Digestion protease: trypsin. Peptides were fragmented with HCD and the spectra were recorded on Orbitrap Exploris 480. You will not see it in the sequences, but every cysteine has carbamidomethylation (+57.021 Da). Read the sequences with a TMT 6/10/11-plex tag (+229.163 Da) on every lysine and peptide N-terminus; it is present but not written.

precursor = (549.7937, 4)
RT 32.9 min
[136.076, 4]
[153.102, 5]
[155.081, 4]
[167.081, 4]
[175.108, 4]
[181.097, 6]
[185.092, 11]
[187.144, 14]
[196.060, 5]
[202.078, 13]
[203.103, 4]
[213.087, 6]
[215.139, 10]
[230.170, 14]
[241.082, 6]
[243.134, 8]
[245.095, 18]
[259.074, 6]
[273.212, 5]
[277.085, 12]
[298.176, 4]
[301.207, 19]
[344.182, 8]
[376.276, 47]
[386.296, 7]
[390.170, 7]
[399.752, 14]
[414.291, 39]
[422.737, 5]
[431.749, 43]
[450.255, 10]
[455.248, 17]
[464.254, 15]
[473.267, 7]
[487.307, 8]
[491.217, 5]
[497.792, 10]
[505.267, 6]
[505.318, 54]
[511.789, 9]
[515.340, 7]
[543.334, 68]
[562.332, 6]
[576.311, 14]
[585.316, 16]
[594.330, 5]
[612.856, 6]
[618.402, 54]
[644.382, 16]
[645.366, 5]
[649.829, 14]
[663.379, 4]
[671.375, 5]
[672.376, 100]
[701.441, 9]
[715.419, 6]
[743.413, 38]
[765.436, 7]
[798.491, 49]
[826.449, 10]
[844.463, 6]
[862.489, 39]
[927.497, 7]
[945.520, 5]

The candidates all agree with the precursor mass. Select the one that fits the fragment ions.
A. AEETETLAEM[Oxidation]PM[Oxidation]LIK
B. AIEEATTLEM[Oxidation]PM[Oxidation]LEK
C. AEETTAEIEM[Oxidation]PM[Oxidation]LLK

AIEEATTLEM[Oxidation]PM[Oxidation]LEK, labeled B. In terms of matched b and y ions, the counts are 2 for A, 13 for B and 2 for C.

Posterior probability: 0.99
Assignments:
ion	m/z
b4	672.376
b3	543.334
y3	618.402
y2	505.318
y5-CH4SO	798.491
y1	376.276
y5++	431.749
y5	862.489
b2	414.291
b5	743.413
b1	301.207
internal M[Oxidation]P	245.095
a4	644.382
internal TL-CO	187.144
y5-CH4SO++	399.752
intact tag	230.170
internal EM[Oxidation]	277.085
internal TT-H2O	185.092
b6-H2O	826.449
internal TL	215.139
y4-CH4SO	701.441
y2-H2O	487.307
internal TLE	344.182
internal IE	243.134
y6-CH4SO++	473.267
b7-H2O	927.497
internal LEM[Oxidation]	390.170
a3	515.340
y4	765.436
a2	386.296
b6	844.463
internal EM[Oxidation]-H2O	259.074
y6++	505.267
a5	715.419
a1	273.212
internal TLEM[Oxidation]	491.217
internal TT-CO	175.108
internal TT	203.103